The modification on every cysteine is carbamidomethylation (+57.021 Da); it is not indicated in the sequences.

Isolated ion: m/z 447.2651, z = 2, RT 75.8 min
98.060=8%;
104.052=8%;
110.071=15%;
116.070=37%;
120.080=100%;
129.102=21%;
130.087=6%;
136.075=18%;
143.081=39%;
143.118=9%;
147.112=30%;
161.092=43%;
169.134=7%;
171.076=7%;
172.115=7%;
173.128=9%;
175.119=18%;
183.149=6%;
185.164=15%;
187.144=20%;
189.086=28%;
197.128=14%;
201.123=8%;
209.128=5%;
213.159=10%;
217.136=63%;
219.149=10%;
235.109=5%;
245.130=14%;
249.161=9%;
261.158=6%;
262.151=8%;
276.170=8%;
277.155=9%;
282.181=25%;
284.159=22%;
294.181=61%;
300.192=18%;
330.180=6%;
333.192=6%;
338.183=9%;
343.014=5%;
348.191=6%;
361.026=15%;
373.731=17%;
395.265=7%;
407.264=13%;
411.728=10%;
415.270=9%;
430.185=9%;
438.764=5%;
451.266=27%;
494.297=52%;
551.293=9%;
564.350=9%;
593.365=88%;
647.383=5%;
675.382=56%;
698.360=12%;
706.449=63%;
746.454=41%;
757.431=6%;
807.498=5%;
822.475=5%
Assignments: y(1) = 175.12; y(2) = 338.18; y(3) = 451.27; y(4) = 564.35; y(5) = 647.38; y(6) = 746.45; y(6)++ = 373.73; b(3) = 330.18; a(2) = 219.15; Imm-F = 120.08; Imm-Y = 136.08
ID: FVT[-18.0106]LLYR
P(correct): 75%
Close rivals: another sequence or form, probability 25%

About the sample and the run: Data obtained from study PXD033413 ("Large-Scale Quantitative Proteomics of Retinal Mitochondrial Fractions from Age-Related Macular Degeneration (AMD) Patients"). The specimen is from Homo sapiens. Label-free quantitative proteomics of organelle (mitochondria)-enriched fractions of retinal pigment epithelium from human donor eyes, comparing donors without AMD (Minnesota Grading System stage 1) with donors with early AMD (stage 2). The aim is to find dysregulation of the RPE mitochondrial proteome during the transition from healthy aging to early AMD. Recorded for this sample: material: retinal pigment epithelium, organelle-enriched fraction; clinical group: early AMD (Minnesota Grading System stage 2). The proteins were cleaved with trypsin. The mass spectrometer was Orbitrap Fusion Lumos.